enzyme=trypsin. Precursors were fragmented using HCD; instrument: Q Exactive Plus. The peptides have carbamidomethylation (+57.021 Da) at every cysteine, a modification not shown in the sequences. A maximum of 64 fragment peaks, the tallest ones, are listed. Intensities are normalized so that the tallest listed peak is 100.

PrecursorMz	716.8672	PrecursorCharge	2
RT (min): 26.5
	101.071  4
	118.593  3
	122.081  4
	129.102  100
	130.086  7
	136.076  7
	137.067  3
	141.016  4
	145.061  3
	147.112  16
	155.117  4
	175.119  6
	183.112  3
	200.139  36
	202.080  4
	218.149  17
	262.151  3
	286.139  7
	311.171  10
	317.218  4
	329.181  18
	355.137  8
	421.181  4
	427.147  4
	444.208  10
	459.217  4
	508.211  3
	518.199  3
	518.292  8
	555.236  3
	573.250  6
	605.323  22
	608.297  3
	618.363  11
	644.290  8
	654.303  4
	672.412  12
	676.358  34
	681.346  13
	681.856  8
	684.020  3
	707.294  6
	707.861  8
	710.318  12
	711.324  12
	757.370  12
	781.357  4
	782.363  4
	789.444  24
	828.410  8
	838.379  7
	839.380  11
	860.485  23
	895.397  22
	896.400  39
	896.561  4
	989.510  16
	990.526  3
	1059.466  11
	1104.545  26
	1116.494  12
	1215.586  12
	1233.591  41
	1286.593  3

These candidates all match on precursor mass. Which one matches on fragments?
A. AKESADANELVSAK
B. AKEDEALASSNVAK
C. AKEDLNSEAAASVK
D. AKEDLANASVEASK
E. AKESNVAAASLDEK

B
Ion types: b and y; matched: 9 for A, 20 for B, 8 for C, 8 for D and 6 for E.

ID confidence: 99%
Assigned peaks: {"147.112": "y1", "218.149": "y2", "317.218": "y3", "518.292": "y5", "605.323": "y6", "676.358": "y7", "789.444": "y8", "860.485": "y9", "1104.545": "y11", "1233.591": "y12", "681.346": "y13^2", "200.139": "b2", "329.181": "b3", "444.208": "b4", "573.250": "b5", "644.290": "b6", "757.370": "b7", "828.410": "b8", "1215.586": "b12", "608.297": "b12^2", "129.102": "y1-H2O", "130.086": "y1-NH3", "183.112": "b2-NH3", "311.171": "b3-H2O", "555.236": "b5-H2O", "707.861": "prec-H2O^2", "202.080": "SN internal"}